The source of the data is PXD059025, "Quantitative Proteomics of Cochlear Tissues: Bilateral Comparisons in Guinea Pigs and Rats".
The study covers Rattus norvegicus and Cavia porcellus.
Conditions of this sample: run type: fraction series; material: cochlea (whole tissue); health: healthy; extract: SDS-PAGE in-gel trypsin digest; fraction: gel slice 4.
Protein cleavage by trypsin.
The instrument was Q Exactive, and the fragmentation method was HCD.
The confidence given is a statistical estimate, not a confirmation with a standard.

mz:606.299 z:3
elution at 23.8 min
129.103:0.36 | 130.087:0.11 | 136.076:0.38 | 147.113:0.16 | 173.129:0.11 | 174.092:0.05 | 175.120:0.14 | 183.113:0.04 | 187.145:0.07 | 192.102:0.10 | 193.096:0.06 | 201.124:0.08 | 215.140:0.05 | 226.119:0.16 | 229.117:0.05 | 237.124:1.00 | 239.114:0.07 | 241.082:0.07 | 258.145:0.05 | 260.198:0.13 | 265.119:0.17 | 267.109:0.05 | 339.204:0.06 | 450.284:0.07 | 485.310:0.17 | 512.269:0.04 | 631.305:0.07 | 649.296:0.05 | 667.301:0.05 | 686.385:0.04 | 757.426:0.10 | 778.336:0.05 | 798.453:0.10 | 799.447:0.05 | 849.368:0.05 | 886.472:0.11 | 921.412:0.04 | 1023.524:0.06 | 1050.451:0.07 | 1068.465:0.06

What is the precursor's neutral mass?
With 1.00728 as the proton mass, (m/z − 1.00728) × 3 = 1815.875 Da.

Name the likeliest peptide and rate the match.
{"TYEEGLTHEASNPQLK": "very strong"}

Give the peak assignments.
129.103 y1-H2O, 130.087 y1-NH3, 136.076 Y immonium, 147.113 y1, 187.145 internal LT-CO, 215.140 internal LT, 226.119 internal PQ, 237.124 a2, 239.114 internal TH, 260.198 y2, 265.119 b2, 267.109 internal HE, 339.204 internal PQL, 485.310 y4, 512.269 y9++, 686.385 y6, 757.426 y7, 886.472 y8, 1023.524 y9

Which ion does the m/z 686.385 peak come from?
The peak at m/z 686.385 belongs to y6, i.e. the last 6 residues (SNPQLK), charge 1+.

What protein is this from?
Stress-induced-phosphoprotein 1 (STIP1, A0A286XCL4, Cavia porcellus), residues 94 to 109.

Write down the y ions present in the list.
y1, y2, y4, y6, y7, y8 and y9.

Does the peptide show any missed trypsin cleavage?
No.